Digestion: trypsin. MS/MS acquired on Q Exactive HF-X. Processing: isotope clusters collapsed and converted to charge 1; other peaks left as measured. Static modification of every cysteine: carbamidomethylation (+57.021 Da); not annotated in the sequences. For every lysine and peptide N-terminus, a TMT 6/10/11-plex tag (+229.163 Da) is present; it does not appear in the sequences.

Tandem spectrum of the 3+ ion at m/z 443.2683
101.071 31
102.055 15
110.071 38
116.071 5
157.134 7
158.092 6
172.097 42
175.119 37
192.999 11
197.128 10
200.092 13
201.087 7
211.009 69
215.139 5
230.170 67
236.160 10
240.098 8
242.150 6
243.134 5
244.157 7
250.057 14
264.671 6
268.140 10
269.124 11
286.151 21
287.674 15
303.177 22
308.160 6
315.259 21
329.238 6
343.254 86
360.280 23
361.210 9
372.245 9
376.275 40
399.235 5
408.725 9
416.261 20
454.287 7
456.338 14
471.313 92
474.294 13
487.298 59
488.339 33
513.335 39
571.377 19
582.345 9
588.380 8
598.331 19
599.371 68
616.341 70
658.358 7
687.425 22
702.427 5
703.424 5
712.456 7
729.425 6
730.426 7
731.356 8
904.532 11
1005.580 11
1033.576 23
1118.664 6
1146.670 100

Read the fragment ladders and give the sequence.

With m/z 443.2683 and charge 3+, the precursor has a neutral mass of 1326.783 Da.

y ions, from the C-terminus, starting at water plus a proton (19.018):
y1 175.119: +156.101 = R
y2 303.177: +128.058 = Q
y3 416.261: +113.084 = L/I
y4 487.298: +71.037 = A
y5 616.341: +129.043 = E
y6 729.425: +113.084 = L/I
Whole peptide (MH+) minus the last y ion: 598.37 = an unresolved gap

The b-ion series, read from the N-terminus, with a start of 1.007 (one proton):
b1 343.254: +342.247 = L/I with the terminal +229.16
b2 471.313: +128.059 = Q
b3 599.371: +128.058 = Q
b4 712.456: +113.085 = L/I

Match: IQQLEALQR, calculated mass 1326.782 Da. Note that the steps do not separate L from I.

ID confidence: near certain, 99%
Fragment annotation: 175.119 y1; 303.177 y2; 416.261 y3; 487.298 y4; 616.341 y5; 729.425 y6; 343.254 b1; 471.313 b2; 599.371 b3; 712.456 b4; 158.092 y1-17; 286.151 y2-17; 399.235 y3-17; 598.331 y5-18; 454.287 b2-17; 582.345 b3-17; 315.259 a1; 571.377 a3; 201.087 internal EA; 215.139 internal LE-28; 242.150 internal QL; 243.134 internal LE; 101.071 Q immonium; 102.055 E immonium; 230.170 whole tag